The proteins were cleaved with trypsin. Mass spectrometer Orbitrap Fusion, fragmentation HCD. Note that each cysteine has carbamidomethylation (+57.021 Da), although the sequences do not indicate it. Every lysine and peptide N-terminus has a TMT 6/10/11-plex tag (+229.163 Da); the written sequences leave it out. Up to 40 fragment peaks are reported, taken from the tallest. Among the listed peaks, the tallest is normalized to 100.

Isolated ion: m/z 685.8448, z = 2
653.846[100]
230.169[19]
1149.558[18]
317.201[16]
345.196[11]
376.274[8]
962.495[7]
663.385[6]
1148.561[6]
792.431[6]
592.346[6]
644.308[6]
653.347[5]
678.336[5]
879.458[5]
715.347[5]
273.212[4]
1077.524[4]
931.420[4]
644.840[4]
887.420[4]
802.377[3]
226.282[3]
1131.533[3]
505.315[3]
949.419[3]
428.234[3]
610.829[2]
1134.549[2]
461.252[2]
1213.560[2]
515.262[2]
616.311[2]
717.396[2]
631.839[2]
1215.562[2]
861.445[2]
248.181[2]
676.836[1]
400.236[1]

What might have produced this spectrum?
DM[+15.9949]SEASEK
Confidence: almost certain

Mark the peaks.
376.274 y1; 505.315 y2; 592.346 y3; 663.385 y4; 792.431 y5; 879.458 y6; 345.196 b1; 861.445 y6-H2O; 962.495 y7-CH4SO; 428.234 b2-CH4SO; 515.262 b3-CH4SO; 644.308 b4-CH4SO; 715.347 b5-CH4SO; 802.377 b6-CH4SO; 931.420 b7-CH4SO; 317.201 a1; 653.846 precursor-CH4SO²⁺; 676.836 precursor-H2O²⁺; 230.169 cleaved tag

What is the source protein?
A-kinase anchor protein 12 (AKAP12, Q02952), residues 1633 to 1640.

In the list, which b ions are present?
b1.

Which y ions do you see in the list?
y1, y2, y3, y4, y5 and y6.

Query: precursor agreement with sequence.
Computed m/z 685.8473, giving -3.7 ppm error.